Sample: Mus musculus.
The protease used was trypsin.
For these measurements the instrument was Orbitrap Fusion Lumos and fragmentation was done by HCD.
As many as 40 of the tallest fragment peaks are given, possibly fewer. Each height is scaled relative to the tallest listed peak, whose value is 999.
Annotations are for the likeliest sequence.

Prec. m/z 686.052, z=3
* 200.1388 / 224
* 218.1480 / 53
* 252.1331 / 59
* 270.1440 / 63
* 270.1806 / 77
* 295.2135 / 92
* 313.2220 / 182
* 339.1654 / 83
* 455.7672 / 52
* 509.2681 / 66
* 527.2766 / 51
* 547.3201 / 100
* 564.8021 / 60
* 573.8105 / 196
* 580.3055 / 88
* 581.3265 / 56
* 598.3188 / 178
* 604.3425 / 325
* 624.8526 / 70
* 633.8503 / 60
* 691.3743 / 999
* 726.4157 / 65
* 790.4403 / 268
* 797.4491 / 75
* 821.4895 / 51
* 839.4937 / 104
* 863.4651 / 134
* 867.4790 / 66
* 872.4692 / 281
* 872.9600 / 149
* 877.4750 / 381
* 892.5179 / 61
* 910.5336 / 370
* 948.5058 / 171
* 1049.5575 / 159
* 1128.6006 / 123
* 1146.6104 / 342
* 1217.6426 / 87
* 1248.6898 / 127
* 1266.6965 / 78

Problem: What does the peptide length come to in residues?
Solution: A total of 21 residues.

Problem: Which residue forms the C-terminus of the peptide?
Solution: K, lysine.

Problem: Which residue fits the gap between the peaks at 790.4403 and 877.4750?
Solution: Peak-to-peak difference 87.0347; matches serine (S), residue mass 87.0320.

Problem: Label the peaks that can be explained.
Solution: 218.1480 (y(2)), 547.3201 (y(4)), 604.3425 (y(5)), 691.3743 (y(6)), 790.4403 (y(7)), 877.4750 (y(8)), 948.5058 (y(9)), 1049.5575 (y(10)), 1146.6104 (y(11)), 573.8105 (y(11)²⁺), 1217.6426 (y(12)), 872.4692 (y(18)²⁺), 200.1388 (b(2)), 313.2220 (b(3)), 726.4157 (b(8)), 839.4937 (b(9)), 910.5336 (b(10)), 455.7672 (b(10)²⁺), 1266.6965 (b(14)), 633.8503 (b(14)²⁺), 1128.6006 (y(11)-H2O), 564.8021 (y(11)-H2O²⁺), 863.4651 (y(18)-H2O²⁺), 295.2135 (b(3)-H2O), 821.4895 (b(9)-H2O), 892.5179 (b(10)-H2O), 581.3265 (b(13)-H2O²⁺), 1248.6898 (b(14)-H2O), 624.8526 (b(14)-H2O²⁺), 252.1331 (internal APT-H2O), 270.1440 (internal APT)

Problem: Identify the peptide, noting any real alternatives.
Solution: AKIPGTGTLAPTASVSGSK(gg)AK
Reliability: almost certain, 99%

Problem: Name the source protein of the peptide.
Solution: Reticulon-2 (Rtn2, O70622), residues 449 to 469.

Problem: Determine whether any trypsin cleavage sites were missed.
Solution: n = 1; after K2.